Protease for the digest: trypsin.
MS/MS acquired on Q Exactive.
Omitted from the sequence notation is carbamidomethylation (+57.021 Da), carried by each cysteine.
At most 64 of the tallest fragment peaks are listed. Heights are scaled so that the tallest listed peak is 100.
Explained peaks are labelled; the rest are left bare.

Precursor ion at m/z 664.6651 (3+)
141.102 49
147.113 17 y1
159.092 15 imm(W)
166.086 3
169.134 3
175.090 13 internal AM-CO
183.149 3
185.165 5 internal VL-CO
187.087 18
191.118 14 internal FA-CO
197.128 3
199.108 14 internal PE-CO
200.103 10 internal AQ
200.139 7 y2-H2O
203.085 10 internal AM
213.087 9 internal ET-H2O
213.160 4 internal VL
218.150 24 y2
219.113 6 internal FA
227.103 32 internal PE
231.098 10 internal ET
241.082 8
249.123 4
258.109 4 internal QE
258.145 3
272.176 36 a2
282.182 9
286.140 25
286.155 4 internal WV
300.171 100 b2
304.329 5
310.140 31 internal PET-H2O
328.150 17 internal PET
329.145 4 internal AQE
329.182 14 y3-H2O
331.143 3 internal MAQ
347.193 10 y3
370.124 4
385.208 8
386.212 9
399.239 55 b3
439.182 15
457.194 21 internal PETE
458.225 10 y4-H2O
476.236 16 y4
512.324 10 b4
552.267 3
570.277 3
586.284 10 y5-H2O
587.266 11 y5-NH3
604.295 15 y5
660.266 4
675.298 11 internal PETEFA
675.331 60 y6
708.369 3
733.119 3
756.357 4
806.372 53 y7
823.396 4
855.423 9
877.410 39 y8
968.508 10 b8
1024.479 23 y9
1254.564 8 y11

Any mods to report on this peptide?
No, nothing to report.

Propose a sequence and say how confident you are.
LWVLPETEFAMAQEEAK (0.99)

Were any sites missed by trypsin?
There are none.

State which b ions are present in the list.
b2, b3, b4 and b8.

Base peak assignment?
The peak at m/z 300.171 belongs to b2, i.e. the first 2 residues (LW), charge 1+.